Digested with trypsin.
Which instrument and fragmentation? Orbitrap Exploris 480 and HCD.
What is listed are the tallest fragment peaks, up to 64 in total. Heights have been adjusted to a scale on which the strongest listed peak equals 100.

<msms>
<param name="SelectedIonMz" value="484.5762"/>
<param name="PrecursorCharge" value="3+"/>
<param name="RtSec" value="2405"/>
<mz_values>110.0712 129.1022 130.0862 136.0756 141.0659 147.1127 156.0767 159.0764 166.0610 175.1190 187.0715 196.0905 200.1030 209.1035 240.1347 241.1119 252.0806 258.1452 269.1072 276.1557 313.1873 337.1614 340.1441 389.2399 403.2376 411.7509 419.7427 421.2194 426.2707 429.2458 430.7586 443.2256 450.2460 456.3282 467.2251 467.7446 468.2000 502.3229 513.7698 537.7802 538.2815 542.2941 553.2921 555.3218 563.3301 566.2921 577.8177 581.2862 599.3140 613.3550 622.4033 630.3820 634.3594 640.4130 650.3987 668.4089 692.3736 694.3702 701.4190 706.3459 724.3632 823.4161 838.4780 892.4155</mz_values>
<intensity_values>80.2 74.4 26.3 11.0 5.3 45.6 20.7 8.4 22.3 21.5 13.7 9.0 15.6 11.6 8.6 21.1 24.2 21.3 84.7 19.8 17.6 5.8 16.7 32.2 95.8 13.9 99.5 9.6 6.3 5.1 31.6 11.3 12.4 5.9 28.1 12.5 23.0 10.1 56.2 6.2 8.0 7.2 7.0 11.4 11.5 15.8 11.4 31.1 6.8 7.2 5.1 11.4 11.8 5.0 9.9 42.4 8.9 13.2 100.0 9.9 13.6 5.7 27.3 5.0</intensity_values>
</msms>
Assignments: imm. Y 136.0756, y1 175.1190, b5 443.2256, y3 467.2251, b6 542.2941, y4 566.2921, b7 599.3140, y6-H2O 706.3459, y6 724.3632, y8-H2O 892.4155
Best hit: KADAGVGEGTVYER, 90%
Modified residues: none
Elemental formula: C61H98N18O23
Calculated mass: 1450.7052 Da
Explained intensity: 9%
Bonds covered: 7 of 13
Observed mass: 1450.707 Da
Order not shown by the fragments: K1-G5, G9-T10, Y12-E13